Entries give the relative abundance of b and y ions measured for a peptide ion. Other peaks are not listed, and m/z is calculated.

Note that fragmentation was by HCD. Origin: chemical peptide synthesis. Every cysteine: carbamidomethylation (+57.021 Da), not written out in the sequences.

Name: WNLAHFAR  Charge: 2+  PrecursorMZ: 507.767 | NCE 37
x=175.119, int=45, annotation=y1
x=246.156, int=20, annotation=y2
x=265.645, int=28, annotation=y4++
x=301.130, int=51, annotation=b2
x=301.164, int=11, annotation=y5++
x=357.706, int=6, annotation=y6++
x=393.224, int=53, annotation=y3
x=414.214, int=7, annotation=b3
x=414.727, int=6, annotation=y7++
x=420.711, int=1, annotation=b7++
x=485.251, int=9, annotation=b4
x=530.283, int=82, annotation=y4
x=601.320, int=100, annotation=y5
x=622.310, int=1, annotation=b5
x=714.405, int=71, annotation=y6
x=769.378, int=1, annotation=b6
x=828.448, int=66, annotation=y7
x=840.415, int=6, annotation=b7

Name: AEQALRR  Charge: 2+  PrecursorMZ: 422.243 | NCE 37
x=175.119, int=100, annotation=y1
x=201.087, int=27, annotation=b2
x=258.174, int=5, annotation=y4++
x=322.204, int=40, annotation=y5++
x=329.146, int=13, annotation=b3
x=386.725, int=24, annotation=y6++
x=400.183, int=5, annotation=b4
x=515.341, int=6, annotation=y4
x=643.400, int=11, annotation=y5
x=669.368, int=7, annotation=b6

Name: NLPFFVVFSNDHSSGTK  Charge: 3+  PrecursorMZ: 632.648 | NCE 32
x=147.113, int=10, annotation=y1
x=228.134, int=44, annotation=b2
x=248.160, int=2, annotation=y2
x=305.182, int=6, annotation=y3
x=308.656, int=3, annotation=y6++
x=325.187, int=8, annotation=b3
x=366.170, int=2, annotation=y7++
x=423.191, int=3, annotation=y8++
x=466.707, int=11, annotation=y9++
x=479.246, int=17, annotation=y5
x=540.241, int=33, annotation=y10++
x=589.775, int=47, annotation=y11++
x=616.305, int=28, annotation=y6
x=639.310, int=22, annotation=y12++
x=712.844, int=49, annotation=y13++
x=731.332, int=10, annotation=y7
x=786.378, int=21, annotation=y14++
x=834.904, int=41, annotation=y15++
x=845.375, int=17, annotation=y8
x=932.407, int=63, annotation=y9
x=1079.475, int=100, annotation=y10
x=1178.544, int=71, annotation=y11
x=1277.612, int=25, annotation=y12
x=1424.680, int=19, annotation=y13
x=1571.749, int=2, annotation=y14

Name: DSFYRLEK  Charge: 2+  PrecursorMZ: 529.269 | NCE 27
x=147.113, int=31, annotation=y1
x=203.066, int=14, annotation=b2
x=276.155, int=6, annotation=y2
x=335.153, int=1, annotation=b5++
x=350.135, int=3, annotation=b3
x=354.706, int=1, annotation=y5++
x=389.239, int=5, annotation=y3
x=391.695, int=1, annotation=b6++
x=428.240, int=45, annotation=y6++
x=456.217, int=3, annotation=b7++
x=471.756, int=100, annotation=y7++
x=513.198, int=1, annotation=b4
x=545.341, int=12, annotation=y4
x=669.299, int=7, annotation=b5
x=708.404, int=37, annotation=y5
x=782.383, int=9, annotation=b6
x=855.472, int=30, annotation=y6
x=911.426, int=39, annotation=b7
x=942.504, int=3, annotation=y7

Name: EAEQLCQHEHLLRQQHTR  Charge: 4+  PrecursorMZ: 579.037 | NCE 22
x=201.087, int=13, annotation=b2
x=330.130, int=5, annotation=b3
x=439.909, int=3, annotation=y10+++
x=485.596, int=6, annotation=y11+++
x=528.282, int=12, annotation=y12+++
x=571.272, int=18, annotation=b5
x=581.625, int=100, annotation=y13+++
x=594.839, int=4, annotation=y9++
x=619.320, int=76, annotation=y14+++
x=662.006, int=40, annotation=y15+++
x=688.307, int=6, annotation=b11++
x=705.020, int=69, annotation=y16+++
x=728.700, int=10, annotation=y17+++

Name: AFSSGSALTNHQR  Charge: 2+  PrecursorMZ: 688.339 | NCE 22
x=175.119, int=5, annotation=y1
x=219.113, int=9, annotation=b2
x=303.178, int=9, annotation=y2
x=440.236, int=6, annotation=y3
x=492.254, int=6, annotation=y9++
x=535.771, int=18, annotation=y10++
x=554.279, int=22, annotation=y4
x=579.286, int=100, annotation=y11++
x=652.821, int=26, annotation=y12++
x=655.327, int=34, annotation=y5
x=768.411, int=17, annotation=y6
x=839.448, int=19, annotation=y7
x=983.502, int=23, annotation=y9
x=1070.534, int=8, annotation=y10
x=1073.501, int=9, annotation=b11
x=1157.566, int=30, annotation=y11

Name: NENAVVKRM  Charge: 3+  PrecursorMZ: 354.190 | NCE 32
x=150.058, int=7, annotation=y1
x=217.631, int=9, annotation=y3++
x=244.093, int=7, annotation=b2
x=267.165, int=51, annotation=y4++
x=306.159, int=30, annotation=y2
x=316.699, int=29, annotation=y5++
x=352.218, int=23, annotation=y6++
x=409.239, int=10, annotation=y7++
x=434.254, int=92, annotation=y3
x=533.323, int=100, annotation=y4
x=632.391, int=39, annotation=y5
x=703.428, int=18, annotation=y6

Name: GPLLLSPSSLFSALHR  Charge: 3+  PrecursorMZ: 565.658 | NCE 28
x=155.081, int=31, annotation=b2
x=175.119, int=8, annotation=y1
x=268.166, int=39, annotation=b3
x=381.250, int=20, annotation=b4
x=494.334, int=11, annotation=b5
x=557.804, int=84, annotation=y10++
x=583.331, int=25, annotation=y5
x=601.320, int=100, annotation=y11++
x=657.862, int=58, annotation=y12++
x=714.404, int=33, annotation=y13++
x=730.399, int=23, annotation=y6
x=770.946, int=24, annotation=y14++
x=930.516, int=9, annotation=y8
x=1114.600, int=9, annotation=y10

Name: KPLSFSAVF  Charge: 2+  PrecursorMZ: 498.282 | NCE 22
x=166.086, int=74, annotation=y1
x=226.155, int=1, annotation=b2
x=265.155, int=11, annotation=y2
x=336.192, int=1, annotation=y3
x=339.239, int=1, annotation=b3
x=366.208, int=5, annotation=b7++
x=415.742, int=9, annotation=b8++
x=426.271, int=1, annotation=b4
x=573.340, int=2, annotation=b5
x=660.372, int=3, annotation=b6
x=731.409, int=62, annotation=b7
x=830.477, int=100, annotation=b8

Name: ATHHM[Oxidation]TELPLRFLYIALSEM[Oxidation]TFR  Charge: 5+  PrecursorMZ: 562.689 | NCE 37
x=173.092, int=3, annotation=b2
x=175.119, int=28, annotation=y1
x=297.626, int=2, annotation=b5++
x=310.151, int=21, annotation=b3
x=322.187, int=30, annotation=y2
x=348.150, int=4, annotation=b6++
x=350.160, int=2, annotation=y5++
x=393.676, int=3, annotation=y6++
x=412.671, int=16, annotation=b7++
x=423.235, int=50, annotation=y3
x=435.224, int=6, annotation=b11+++
x=447.210, int=15, annotation=b4
x=469.213, int=13, annotation=b8++
x=484.247, int=11, annotation=b12+++
x=521.942, int=9, annotation=b13+++
x=570.270, int=40, annotation=y4
x=594.245, int=8, annotation=b5
x=652.332, int=12, annotation=b11++
x=699.313, int=18, annotation=y5
x=725.867, int=36, annotation=b12++
x=747.389, int=3, annotation=b19+++
x=782.409, int=92, annotation=b13++
x=786.345, int=33, annotation=y6
x=824.336, int=12, annotation=b7
x=831.937, int=28, annotation=y13++
x=863.940, int=100, annotation=b14++
x=888.479, int=13, annotation=y14++
x=899.429, int=7, annotation=y7
x=920.482, int=22, annotation=b15++
x=937.420, int=10, annotation=b8
x=956.001, int=10, annotation=b16++
x=1147.556, int=2, annotation=b10

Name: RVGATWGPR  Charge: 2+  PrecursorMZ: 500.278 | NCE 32
x=175.119, int=42, annotation=y1
x=256.177, int=3, annotation=b2
x=258.140, int=2, annotation=y4++
x=272.172, int=100, annotation=y2
x=329.193, int=8, annotation=y3
x=364.696, int=2, annotation=b7++
x=384.235, int=4, annotation=b4
x=485.283, int=15, annotation=b5
x=515.273, int=8, annotation=y4
x=616.320, int=6, annotation=y5
x=671.362, int=25, annotation=b6
x=687.357, int=4, annotation=y6
x=728.384, int=53, annotation=b7
x=744.379, int=40, annotation=y7
x=825.437, int=12, annotation=b8
x=843.447, int=52, annotation=y8

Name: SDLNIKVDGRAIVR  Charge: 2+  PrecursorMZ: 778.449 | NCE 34
x=175.119, int=41, annotation=y1
x=203.066, int=6, annotation=b2
x=274.187, int=4, annotation=y2
x=316.150, int=16, annotation=b3
x=387.271, int=2, annotation=y3
x=393.733, int=3, annotation=y7++
x=430.193, int=33, annotation=b4
x=458.309, int=6, annotation=y4
x=507.314, int=10, annotation=y9++
x=543.277, int=10, annotation=b5
x=563.856, int=9, annotation=y10++
x=620.878, int=7, annotation=y11++
x=641.859, int=2, annotation=b12++
x=671.431, int=40, annotation=y6
x=677.420, int=100, annotation=y12++
x=691.394, int=2, annotation=b13++
x=734.933, int=2, annotation=y13++
x=770.441, int=27, annotation=b7
x=786.458, int=8, annotation=y7
x=885.468, int=17, annotation=b8
x=1013.621, int=3, annotation=y9
x=1282.711, int=3, annotation=b12
x=1381.780, int=7, annotation=b13

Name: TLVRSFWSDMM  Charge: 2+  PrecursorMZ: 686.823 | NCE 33
x=150.058, int=33, annotation=y1
x=215.139, int=17, annotation=b2
x=281.099, int=28, annotation=y2
x=396.126, int=3, annotation=y3
x=445.748, int=3, annotation=b7++
x=470.309, int=6, annotation=b4
x=489.264, int=3, annotation=b8++
x=557.341, int=4, annotation=b5
x=704.409, int=18, annotation=b6
x=890.488, int=12, annotation=b7
x=977.520, int=9, annotation=b8
x=1059.439, int=3, annotation=y8
x=1092.547, int=100, annotation=b9
x=1158.507, int=8, annotation=y9
x=1223.588, int=10, annotation=b10